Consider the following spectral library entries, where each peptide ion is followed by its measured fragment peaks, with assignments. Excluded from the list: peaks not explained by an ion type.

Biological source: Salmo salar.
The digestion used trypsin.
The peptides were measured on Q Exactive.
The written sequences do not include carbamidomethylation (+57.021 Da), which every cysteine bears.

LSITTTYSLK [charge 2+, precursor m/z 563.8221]
173.129 = 57 <a2>
201.124 = 41 <b2>
347.228 = 35 <y3>
510.294 = 25 <y4>
611.339 = 26 <y5>
712.387 = 49 <y6>
795.426 = 8 <y7-H2O>
813.435 = 100 <y7>
926.519 = 33 <y8>
995.544 = 3 <y9-H2O>
1013.552 = 37 <y9>
P(correct): 0.99

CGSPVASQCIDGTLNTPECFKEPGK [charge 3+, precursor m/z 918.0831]
169.133 = 35 <internal PV-CO>
197.128 = 22 <internal PV>
204.134 = 22 <y2>
216.097 = 15 <internal SQ>
218.059 = 47 <b2>
268.165 = 24 <internal PVA>
287.081 = 18 <b3-H2O>
301.186 = 100 <y3>
305.091 = 93 <b3>
355.197 = 6 <internal KEP>
376.127 = 11 <internal SQC>
387.132 = 11 <internal PEC>
389.147 = 12 <internal CID>
412.221 = 25 <y4-H2O>
430.225 = 9 <y4>
473.217 = 10 <a5>
501.214 = 18 <b5>
534.202 = 5 <internal PECF>
546.261 = 29 <y9^2>
558.324 = 13 <y5>
565.243 = 6 <internal ECFK>
572.245 = 13 <b6>
643.289 = 6 <internal PVASQC>
662.296 = 19 <internal PECFK>
705.393 = 6 <y6>
787.339 = 4 <b8>
789.381 = 6 <y14^2>
791.338 = 28 <internal PECFKE>
865.423 = 13 <y7>
994.450 = 19 <y8>
1090.993 = 6 <y19^2>
1091.515 = 88 <y9>
1192.565 = 19 <y10>
1419.687 = 12 <y12>
1560.724 = 5 <y14-NH3>
1577.766 = 20 <y14>
1675.750 = 4 <y15-NH3>
1692.791 = 12 <y15>
P(correct): 0.99

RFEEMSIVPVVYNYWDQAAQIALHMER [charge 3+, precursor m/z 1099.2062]
159.092 = 11 <Imm-W>
169.133 = 10 <internal VP-CO>
175.119 = 10 <y1>
197.128 = 17 <internal VP>
278.114 = 9 <internal YN>
296.195 = 18 <internal VPV>
304.162 = 3 <y2>
377.181 = 3 <internal VYN>
435.199 = 11 <y3>
438.205 = 2 <b7-H2O^2>
459.259 = 2 <internal PVVY>
464.189 = 2 <internal NYW>
496.742 = 5 <b8^2>
545.269 = 6 <b9^2>
562.263 = 3 <b4>
572.261 = 26 <y4>
594.806 = 2 <b10^2>
625.817 = 2 <y11-NH3^2>
644.341 = 7 <b11^2>
685.339 = 20 <y5>
693.304 = 3 <b5>
736.362 = 7 <internal PVVYNY>
756.380 = 35 <y6>
762.325 = 6 <b6-H2O>
780.332 = 10 <b6>
864.422 = 7 <b14^2>
865.421 = 16 <a7>
869.470 = 17 <y7>
875.407 = 2 <b7-H2O>
893.417 = 33 <b7>
964.492 = 34 <a8>
992.486 = 100 <b8>
997.524 = 19 <y8>
1068.563 = 33 <y9>
1139.599 = 25 <y10>
1160.611 = 9 <a10>
1188.610 = 25 <b10>
1250.630 = 7 <y11-NH3>
1267.653 = 21 <y11>
1287.673 = 28 <b11>
1382.683 = 29 <y12>
1422.742 = 3 <a12>
1450.739 = 3 <b12>
1552.750 = 3 <b26-NH3^2>
1564.782 = 10 <b13>
1568.764 = 19 <y13>
1727.849 = 8 <b14>
1731.814 = 7 <y14>
P(correct): 0.99

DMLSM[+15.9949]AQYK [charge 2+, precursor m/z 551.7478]
219.080 = 100 <a2>
247.074 = 39 <b2>
310.176 = 18 <y2>
421.207 = 13 <y3-NH3>
434.169 = 8 <internal SM[+15.9949]AQ>
509.269 = 16 <y4>
592.307 = 11 <y5-CH4SO>
656.300 = 10 <y5>
679.340 = 44 <y6-CH4SO>
743.340 = 39 <y6>
792.423 = 29 <y7-CH4SO>
856.428 = 17 <y7>
P(correct): 0.99

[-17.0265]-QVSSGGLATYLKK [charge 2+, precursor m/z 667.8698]
183.113 = 55 <a2>
275.207 = 56 <y2>
286.176 = 41 <internal LAT>
298.140 = 51 <b3>
367.160 = 22 <b4-H2O>
388.292 = 25 <y3>
424.183 = 38 <b5-H2O>
475.788 = 19 <y9^2>
481.204 = 23 <b6-H2O>
499.216 = 65 <b6>
551.356 = 34 <y4>
612.298 = 23 <b7>
652.403 = 50 <y5>
683.330 = 20 <b8>
723.439 = 100 <y6>
836.523 = 22 <y7>
893.539 = 41 <y8>
950.572 = 66 <y9>
1037.603 = 23 <y10>
1124.624 = 7 <y11>
P(correct): 0.99

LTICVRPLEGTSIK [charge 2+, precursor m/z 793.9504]
187.144 = 60 <a2>
197.129 = 30 <b2-H2O>
201.124 = 19 <internal SI>
215.139 = 73 <b2>
260.197 = 54 <y2>
310.212 = 42 <b3-H2O>
347.229 = 39 <y3>
375.169 = 8 <internal TIC>
488.250 = 7 <b4>
505.301 = 43 <y5>
634.346 = 8 <y6>
655.355 = 19 <b12-H2O^2>
686.892 = 33 <y12^2>
737.409 = 36 <y13^2>
743.424 = 51 <b6>
785.441 = 54 <p-NH3^2>
840.479 = 7 <b7>
844.482 = 39 <y8>
953.566 = 12 <b8>
1082.608 = 71 <b9>
1099.646 = 30 <y10>
1139.626 = 23 <b10>
1212.685 = 27 <a11>
1240.681 = 26 <b11>
1259.679 = 45 <y11>
1299.713 = 64 <a12>
1309.695 = 63 <b12-H2O>
1327.712 = 100 <b12>
1372.761 = 29 <y12>
1412.793 = 97 <a13>
1440.794 = 37 <b13>
1441.797 = 48 <b13 isotope>
P(correct): 0.99